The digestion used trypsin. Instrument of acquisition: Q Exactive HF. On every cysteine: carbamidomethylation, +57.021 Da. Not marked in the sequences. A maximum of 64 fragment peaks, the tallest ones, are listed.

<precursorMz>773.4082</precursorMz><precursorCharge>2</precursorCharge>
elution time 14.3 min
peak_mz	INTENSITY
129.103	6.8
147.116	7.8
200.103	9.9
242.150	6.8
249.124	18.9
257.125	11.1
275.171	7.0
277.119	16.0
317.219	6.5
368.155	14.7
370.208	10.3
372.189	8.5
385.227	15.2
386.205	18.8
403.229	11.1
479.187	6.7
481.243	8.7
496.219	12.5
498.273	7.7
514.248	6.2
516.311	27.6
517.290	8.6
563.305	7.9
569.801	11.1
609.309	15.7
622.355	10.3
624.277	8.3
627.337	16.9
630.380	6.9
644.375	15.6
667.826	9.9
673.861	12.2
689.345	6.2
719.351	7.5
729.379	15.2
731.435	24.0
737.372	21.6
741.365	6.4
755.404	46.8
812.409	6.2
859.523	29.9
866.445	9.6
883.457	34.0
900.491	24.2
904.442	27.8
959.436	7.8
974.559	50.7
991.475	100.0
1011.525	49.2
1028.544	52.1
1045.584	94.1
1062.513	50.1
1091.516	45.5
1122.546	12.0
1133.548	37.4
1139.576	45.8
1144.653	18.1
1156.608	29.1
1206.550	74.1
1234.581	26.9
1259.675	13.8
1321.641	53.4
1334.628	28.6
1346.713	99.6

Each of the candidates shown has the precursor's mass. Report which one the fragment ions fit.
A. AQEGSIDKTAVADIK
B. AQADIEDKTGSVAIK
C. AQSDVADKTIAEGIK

C

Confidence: confident
Fragment annotation:
129.103	y1-H2O
147.116	y1
200.103	b2
317.219	y3
517.290	y5
630.380	y6
673.861	y13 2+
729.379	y14-NH3 2+
731.435	y7
859.523	y8
974.559	y9
1011.525	b10-H2O
1028.544	y10-NH3
1045.584	y10
1144.653	y11
1259.675	y12
1346.713	y13
Probably mixed in: EFLQQQQQIQQK/2 at m/z 773.40, with y2 275.171, b2 277.119, y3 403.229, y4 516.311, y5 644.375, y7 900.491, y9 1156.608